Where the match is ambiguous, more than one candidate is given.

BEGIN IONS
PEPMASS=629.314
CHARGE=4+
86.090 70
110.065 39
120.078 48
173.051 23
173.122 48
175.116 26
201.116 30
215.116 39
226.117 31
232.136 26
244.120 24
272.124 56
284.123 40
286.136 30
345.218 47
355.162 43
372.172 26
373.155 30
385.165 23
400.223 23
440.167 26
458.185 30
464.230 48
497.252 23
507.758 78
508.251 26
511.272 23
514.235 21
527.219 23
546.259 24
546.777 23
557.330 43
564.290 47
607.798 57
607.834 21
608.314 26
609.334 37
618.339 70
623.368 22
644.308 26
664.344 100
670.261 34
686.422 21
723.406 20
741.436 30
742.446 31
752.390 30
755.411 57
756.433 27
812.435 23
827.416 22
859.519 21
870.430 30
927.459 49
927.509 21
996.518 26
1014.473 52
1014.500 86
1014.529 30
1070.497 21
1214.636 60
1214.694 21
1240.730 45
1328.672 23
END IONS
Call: DGVADVSIEDSVISLSGDHC[+57.0215]IIGR
ID confidence: almost certain
Competing matches: none
Modified residues: carbamidomethylation on C20
Formula: C104H172N30O40S
Explained intensity: 32%
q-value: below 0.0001
Protein: Superoxide dismutase [Cu-Zn] (SOD1, P00441)
Residues: 93-116
Fragment assignments: y1 +R 175.116; y2 +G 232.136; y3 +I 345.218; y5 +C[+57.0215]I 618.339; y6 +H 755.411; y7 +D 870.430; y8 +G 927.459; y8++ 464.230; y9 +S 1014.473; y10++ +L 564.290; y11++ +S 607.798; y12++ +I 664.344; b3 +DGV 272.124; b5 +AD 458.185; y2-NH3 215.116

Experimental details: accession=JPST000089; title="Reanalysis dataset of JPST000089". The sample under study is from Homo sapiens. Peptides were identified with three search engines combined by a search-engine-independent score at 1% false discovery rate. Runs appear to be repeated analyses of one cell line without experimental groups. Recorded for this sample: strain: TIG-120; material: dermal fibroblast cells. Proteins were proteolysed with trypsin. The peptides were measured on TripleTOF 5600.